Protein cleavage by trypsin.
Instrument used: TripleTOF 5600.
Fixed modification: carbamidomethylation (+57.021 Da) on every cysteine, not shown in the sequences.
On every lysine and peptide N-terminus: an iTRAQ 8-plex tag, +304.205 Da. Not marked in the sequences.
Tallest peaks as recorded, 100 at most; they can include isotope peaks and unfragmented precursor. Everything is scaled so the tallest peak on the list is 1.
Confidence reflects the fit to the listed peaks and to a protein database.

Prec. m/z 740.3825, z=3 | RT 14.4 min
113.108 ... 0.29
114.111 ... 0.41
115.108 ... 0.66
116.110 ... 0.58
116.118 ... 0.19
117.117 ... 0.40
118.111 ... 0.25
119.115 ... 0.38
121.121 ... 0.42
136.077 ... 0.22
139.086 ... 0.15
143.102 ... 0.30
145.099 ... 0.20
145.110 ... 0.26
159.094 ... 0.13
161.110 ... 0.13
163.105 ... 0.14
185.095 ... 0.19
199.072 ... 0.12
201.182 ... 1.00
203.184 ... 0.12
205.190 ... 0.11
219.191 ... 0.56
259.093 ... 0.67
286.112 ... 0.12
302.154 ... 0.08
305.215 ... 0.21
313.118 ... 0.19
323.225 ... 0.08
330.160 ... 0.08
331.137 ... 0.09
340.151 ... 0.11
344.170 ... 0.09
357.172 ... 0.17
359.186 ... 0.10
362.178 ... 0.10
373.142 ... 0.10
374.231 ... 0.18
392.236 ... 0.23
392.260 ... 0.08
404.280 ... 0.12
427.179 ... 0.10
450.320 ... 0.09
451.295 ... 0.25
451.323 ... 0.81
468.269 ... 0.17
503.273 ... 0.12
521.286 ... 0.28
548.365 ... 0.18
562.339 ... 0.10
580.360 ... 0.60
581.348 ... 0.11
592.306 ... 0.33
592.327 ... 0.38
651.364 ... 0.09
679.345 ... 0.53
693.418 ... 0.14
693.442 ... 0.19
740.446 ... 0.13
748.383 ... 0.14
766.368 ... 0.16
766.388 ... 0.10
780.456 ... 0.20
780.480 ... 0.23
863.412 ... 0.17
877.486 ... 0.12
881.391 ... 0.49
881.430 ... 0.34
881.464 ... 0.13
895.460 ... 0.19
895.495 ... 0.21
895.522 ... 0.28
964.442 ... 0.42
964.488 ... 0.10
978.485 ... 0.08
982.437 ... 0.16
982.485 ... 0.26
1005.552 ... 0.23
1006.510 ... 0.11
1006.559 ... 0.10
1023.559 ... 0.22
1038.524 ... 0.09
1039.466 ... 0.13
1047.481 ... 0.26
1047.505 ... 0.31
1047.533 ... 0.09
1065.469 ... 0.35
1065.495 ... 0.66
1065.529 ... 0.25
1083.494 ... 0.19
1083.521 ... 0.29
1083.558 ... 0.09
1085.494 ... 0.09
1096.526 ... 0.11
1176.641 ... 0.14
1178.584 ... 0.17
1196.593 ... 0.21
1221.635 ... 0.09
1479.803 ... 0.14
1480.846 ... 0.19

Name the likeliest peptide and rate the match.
{"SEASSDTTLQDSLEK": 0.99}

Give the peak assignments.
113.11 is tag reporter, 114.11 is tag reporter, 115.11 is tag reporter, 116.11 is tag reporter, 116.12 is tag reporter, 117.12 is tag reporter, 118.11 is tag reporter, 119.12 is tag reporter, 121.12 is tag reporter, 305.22 is whole tag, 451.32 is y1+, 503.27 is b2-H2O+, 521.29 is b2+, 562.34 is y2-H2O+, 580.36 is y2+, 592.33 is b3+, 651.36 is a4+, 679.35 is b4+, 693.44 is y3+, 748.38 is b5-H2O+, 766.39 is b5+, 780.48 is y4+, 863.41 is b6-H2O+, 877.49 is y5-H2O+, 881.43 is b6+, 895.50 is y5+, 964.44 is b7-H2O+, 1005.55 is y6-H2O+, 1006.56 is y6-H2O+ M+1, 1023.56 is y6+, 1065.50 is b8-H2O+, 1083.52 is b8+, 1178.58 is b9-H2O+, 1196.59 is b9+

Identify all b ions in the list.
b2, b3, b4, b5, b6, b8 and b9.

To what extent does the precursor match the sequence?
The mass error is -7.6 ppm, as the calculated m/z is 740.3881.